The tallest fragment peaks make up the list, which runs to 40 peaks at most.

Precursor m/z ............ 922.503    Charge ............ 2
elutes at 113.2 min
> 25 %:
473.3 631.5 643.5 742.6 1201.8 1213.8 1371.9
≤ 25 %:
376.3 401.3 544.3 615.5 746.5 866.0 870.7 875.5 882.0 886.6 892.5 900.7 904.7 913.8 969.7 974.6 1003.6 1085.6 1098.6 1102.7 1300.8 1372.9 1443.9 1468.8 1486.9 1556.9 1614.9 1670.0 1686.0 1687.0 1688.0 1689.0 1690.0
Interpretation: [TMT6plex]-GADAVVQVEDTELIR 0.99
Chemical formula: C76[13C]4H135N20[15N]O28 | Calculated monoisotopic mass: 1842.9890 Da | Share of listed intensity explained: 84% | Bonds covered: 12 of 14 | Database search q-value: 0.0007 | Protein match: Gephyrin (GPHN, Q9NQX3) | Taxon: Homo sapiens
Matched peaks: {"1371.9": "y12", "631.5": "y5", "473.3": "b3", "1213.8": "b10", "1201.8": "y10", "643.5": "b5", "742.6": "b6", "870.7": "b7", "544.3": "b4", "1102.7": "y9", "1098.6": "b9", "969.7": "b8", "1300.8": "y11", "913.8": "p-H2O^2+", "746.5": "y6", "974.6": "y8", "875.5": "y7", "1372.9": "y12 isotope", "1443.9": "b12", "1670.0": "b14", "1486.9": "y13", "401.3": "y3", "1468.8": "y13-H2O", "615.5": "a5", "1085.6": "y9-NH3", "1556.9": "b13"}

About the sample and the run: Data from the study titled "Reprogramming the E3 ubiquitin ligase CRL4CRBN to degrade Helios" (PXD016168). The sample was sourced from Homo sapiens. Conditions of this sample: run type: fraction series; strain: Jurkat; material: cells; health: T-cell acute lymphoblastic leukemia cell line; time: 4 hours; tmt channels: vehicle (DMSO) x3, ALV1 1 µM, ALV2 1 µM; fraction: 18. Digestion of the proteins employed trypsin. The spectra come from Orbitrap Fusion Lumos, and fragmentation was by CID. Fragment m/z values are accurate only to about 0.5.